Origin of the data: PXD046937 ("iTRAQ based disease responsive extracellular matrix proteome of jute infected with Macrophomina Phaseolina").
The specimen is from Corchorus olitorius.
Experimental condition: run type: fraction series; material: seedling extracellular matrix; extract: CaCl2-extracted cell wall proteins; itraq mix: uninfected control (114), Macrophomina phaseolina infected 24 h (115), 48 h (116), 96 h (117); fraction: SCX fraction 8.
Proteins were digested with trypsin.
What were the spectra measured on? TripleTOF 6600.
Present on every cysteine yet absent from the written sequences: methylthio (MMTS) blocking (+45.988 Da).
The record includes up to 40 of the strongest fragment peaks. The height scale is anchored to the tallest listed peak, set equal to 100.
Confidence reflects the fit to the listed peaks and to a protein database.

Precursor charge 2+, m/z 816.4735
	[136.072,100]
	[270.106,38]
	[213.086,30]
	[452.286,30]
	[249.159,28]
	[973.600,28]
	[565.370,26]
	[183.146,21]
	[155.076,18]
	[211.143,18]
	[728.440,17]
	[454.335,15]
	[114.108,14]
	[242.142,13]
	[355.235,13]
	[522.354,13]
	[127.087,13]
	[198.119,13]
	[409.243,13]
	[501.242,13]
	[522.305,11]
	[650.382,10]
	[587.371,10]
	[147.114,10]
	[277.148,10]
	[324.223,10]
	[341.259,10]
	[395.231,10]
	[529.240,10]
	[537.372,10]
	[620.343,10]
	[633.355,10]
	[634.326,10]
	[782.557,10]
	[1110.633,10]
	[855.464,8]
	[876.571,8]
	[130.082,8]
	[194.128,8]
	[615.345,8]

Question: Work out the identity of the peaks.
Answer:
m/z 147.114: y1+
m/z 409.243: y3+
m/z 650.382: y5+
m/z 876.571: y7+
m/z 973.600: y8+
m/z 277.148: b2+
m/z 1110.633: b10+
m/z 130.082: y1-NH3+
m/z 633.355: y5-NH3+
m/z 249.159: a2+
m/z 270.106: internal GPD
m/z 324.223: internal IPL
m/z 355.235: internal LLQ
m/z 452.286: internal PLLQ
m/z 565.370: internal PLLQL
m/z 728.440: internal PLLQLY

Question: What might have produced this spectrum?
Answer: {"IYGPDIPLLQLYVK": "very strong"}

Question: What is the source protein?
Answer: Glycoside hydrolase, family 31 (COLO4_07916, A0A1R3KI75), residues 68 to 81.